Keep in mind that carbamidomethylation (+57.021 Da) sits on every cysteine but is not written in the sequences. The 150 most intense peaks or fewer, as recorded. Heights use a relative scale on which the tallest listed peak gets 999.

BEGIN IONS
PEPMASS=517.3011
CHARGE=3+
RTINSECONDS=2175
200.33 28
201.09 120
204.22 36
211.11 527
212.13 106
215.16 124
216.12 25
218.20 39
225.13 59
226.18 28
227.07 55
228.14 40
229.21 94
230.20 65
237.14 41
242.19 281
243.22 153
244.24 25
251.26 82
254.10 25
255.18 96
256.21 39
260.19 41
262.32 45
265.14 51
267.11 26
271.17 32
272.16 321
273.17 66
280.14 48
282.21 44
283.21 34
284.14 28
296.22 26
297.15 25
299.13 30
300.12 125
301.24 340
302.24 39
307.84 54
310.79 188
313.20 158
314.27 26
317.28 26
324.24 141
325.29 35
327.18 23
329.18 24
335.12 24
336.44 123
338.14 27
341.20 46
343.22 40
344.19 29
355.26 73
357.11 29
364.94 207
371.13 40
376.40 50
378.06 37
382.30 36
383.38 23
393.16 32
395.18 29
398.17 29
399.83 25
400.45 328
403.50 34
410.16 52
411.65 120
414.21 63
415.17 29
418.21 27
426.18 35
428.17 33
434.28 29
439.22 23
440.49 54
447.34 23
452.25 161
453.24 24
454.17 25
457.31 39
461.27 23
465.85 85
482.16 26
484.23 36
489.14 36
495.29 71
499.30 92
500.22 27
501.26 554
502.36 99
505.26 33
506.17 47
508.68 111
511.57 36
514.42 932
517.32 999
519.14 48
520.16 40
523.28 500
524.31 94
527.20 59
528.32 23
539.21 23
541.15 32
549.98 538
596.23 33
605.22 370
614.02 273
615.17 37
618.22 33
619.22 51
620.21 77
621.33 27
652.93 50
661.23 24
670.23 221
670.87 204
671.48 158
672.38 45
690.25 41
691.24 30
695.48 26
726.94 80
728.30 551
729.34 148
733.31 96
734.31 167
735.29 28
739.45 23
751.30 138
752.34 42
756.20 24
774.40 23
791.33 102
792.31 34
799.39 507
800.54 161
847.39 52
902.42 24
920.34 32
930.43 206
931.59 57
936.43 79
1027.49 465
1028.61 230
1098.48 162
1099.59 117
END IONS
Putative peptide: PIIQAPMAGGITKPR - 0.99
PTMs: none
Theoretical neutral mass: 1548.8810 Da
Cleavages seen: 11 of 14
Source protein: Probable nitronate monooxygenase (yrpB, O05413)
Residues: 13-27
Taxon: Bacillus subtilis
Observed mass: 1548.881 Da
Peak labels: 272.16 [y2], 501.26 [y4], 251.26 [y4^2], 728.30 [y7], 364.94 [y7^2], 799.39 [y8], 400.45 [y8^2], 930.43 [y9], 465.85 [y9^2], 1027.49 [y10], 514.42 [y10^2], 1098.48 [y11], 549.98 [y11^2], 614.02 [y12^2], 670.23 [y13^2], 726.94 [y14^2], 211.11 [b2], 324.24 [b3], 452.25 [b4], 523.28 [b5], 620.21 [b6], 751.30 [b7], 411.65 [b8^2], 936.43 [b10], 733.31 [b7-H2O], 734.31 [b7-NH3], 296.22 [a3], 310.79 [y9^3 or b6^2], 453.24 [b4 iso1], 502.36 [y4 iso1], 524.31 [b5 iso1], 621.33 [b6 iso1], 729.34 [y7 iso1], 735.29 [b7-NH3 iso1], 752.34 [b7 iso1], 800.54 [y8 iso1], 931.59 [y9 iso1], 1028.61 [y10 iso1], 1099.59 [y11 iso1]

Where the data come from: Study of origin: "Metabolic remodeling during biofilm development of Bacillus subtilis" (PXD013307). Derived from Bacillus subtilis subsp. subtilis NCIB 3610 = ATCC 6051 = DSM 10. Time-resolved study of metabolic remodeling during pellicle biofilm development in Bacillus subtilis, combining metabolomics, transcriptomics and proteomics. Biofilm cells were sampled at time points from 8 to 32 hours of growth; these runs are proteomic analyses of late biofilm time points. Experimental condition: strain: NCIB 3610; material: pellicle biofilm cells; time: 32 h. The proteins underwent trypsin digestion. Fragmentation | HCD. Fragment tolerance: 0.5 m/z.